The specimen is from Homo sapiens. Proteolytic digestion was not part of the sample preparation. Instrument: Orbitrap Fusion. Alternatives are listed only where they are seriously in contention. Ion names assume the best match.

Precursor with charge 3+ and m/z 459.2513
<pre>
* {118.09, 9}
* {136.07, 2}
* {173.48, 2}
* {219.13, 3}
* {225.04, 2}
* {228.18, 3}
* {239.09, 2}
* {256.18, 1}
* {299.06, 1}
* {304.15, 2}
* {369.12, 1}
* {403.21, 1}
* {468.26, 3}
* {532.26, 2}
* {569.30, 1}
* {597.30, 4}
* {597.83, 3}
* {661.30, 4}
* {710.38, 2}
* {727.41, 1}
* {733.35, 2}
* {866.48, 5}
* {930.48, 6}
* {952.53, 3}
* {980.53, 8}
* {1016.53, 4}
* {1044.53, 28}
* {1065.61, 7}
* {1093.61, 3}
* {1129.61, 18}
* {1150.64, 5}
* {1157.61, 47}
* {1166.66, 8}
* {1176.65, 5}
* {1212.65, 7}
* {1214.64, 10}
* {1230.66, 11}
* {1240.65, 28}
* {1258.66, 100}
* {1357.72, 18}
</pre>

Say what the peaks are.
1258.66 is b10; 1157.61 is b9; 1044.53 is b8; 1240.65 is b10-H2O; 1129.61 is a9; 1230.66 is a10; 118.09 is y1; 980.53 is b8-CH4SO; 930.48 is b7; 866.48 is b7-CH4SO; 597.30 is b5-CH4SO; 1016.53 is a8; 661.30 is b5; 219.13 is y2; 1093.61 is b9-CH4SO; 228.18 is a2; 468.26 is b4-CH4SO; 532.26 is b4; 710.38 is b6-CH4SO; 256.18 is b2; 403.21 is b3

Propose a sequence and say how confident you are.
RVM(+15.99)EEIRNLTV, 99%

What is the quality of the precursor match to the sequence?
Since the calculated m/z is 459.2503, the error works out to +2.3 ppm.